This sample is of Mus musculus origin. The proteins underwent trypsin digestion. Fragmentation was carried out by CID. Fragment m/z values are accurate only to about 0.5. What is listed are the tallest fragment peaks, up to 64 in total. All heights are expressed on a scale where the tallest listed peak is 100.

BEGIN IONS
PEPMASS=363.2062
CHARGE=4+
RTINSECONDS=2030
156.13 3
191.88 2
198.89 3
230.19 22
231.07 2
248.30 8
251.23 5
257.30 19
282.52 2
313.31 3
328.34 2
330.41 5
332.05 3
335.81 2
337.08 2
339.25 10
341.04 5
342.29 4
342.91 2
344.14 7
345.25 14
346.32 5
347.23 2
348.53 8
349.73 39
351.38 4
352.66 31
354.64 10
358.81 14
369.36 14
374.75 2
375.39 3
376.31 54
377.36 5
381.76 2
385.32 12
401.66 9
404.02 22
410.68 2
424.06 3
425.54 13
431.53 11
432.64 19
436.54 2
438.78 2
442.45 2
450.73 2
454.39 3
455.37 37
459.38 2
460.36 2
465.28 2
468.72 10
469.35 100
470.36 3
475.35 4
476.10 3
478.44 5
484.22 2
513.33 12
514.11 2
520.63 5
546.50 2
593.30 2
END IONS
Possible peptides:
1. (tmt)-DRFTGMHK(tmt), probability 99%
Calculated mass: 1448.7964 Da
Mass error: -0.5 ppm
Intensity explained: 42%
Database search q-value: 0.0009
Source protein: CUGBP Elav-like family member 4 (Celf4, Q7TSY6)
Residues: 88-95
Organism: Mus musculus
Observed mass: 1448.796 Da
Assigned peaks: y2++ 257.30, b1 345.25, y4++ 351.38, y7+++ 369.36, y1 376.31, y1 iso1 377.36, y5++ 401.66, b5++ 404.02, b6++ 469.35, y6++ 475.35, y2 513.33